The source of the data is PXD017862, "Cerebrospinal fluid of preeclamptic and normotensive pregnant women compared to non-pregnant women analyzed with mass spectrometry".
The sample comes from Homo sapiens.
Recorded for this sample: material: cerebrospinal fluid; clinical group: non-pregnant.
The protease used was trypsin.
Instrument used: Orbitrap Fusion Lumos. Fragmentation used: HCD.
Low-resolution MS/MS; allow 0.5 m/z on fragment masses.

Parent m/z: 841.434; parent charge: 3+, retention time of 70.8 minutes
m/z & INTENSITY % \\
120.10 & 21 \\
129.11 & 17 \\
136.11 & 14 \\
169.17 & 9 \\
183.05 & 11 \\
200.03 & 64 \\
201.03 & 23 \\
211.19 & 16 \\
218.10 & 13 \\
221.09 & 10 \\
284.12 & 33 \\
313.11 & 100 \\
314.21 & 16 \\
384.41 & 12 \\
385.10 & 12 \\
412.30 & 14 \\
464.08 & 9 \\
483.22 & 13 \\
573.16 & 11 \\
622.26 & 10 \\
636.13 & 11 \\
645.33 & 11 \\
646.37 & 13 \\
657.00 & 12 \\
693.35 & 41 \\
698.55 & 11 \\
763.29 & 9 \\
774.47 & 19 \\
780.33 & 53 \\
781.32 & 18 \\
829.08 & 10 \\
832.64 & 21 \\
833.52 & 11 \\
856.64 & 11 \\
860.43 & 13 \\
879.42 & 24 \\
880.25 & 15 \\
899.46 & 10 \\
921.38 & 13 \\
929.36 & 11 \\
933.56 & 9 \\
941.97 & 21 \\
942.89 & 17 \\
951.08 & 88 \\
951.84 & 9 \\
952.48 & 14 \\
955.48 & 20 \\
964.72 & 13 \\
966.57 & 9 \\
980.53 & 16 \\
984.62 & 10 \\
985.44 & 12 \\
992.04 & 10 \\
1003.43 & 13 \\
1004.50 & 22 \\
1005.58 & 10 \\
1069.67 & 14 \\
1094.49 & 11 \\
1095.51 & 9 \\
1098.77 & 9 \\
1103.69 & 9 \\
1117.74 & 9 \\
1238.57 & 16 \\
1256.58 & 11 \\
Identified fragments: F immonium 120.10, y1-H2O 129.11, Y immonium 136.11, b2-NH3 183.05, b2 200.03, y2 218.10, b3 313.11, b4 412.30, b6 622.26, y6 636.13, y7 693.35, b13^2+ 698.55, y8 780.33, y8 isotope 781.32, y9 879.42, y9 isotope 880.25, y18^2+ 951.08, y10 980.53, b10 1004.50, b10 isotope 1005.58, b21^2+ 1103.69, y12 1256.58
Possible sequences:
  AQLVPLPPSTYVEFTVSGTDCVAK: near certain, 99%
Calculated monoisotopic mass: 2521.2774 Da; Matched intensity: 52%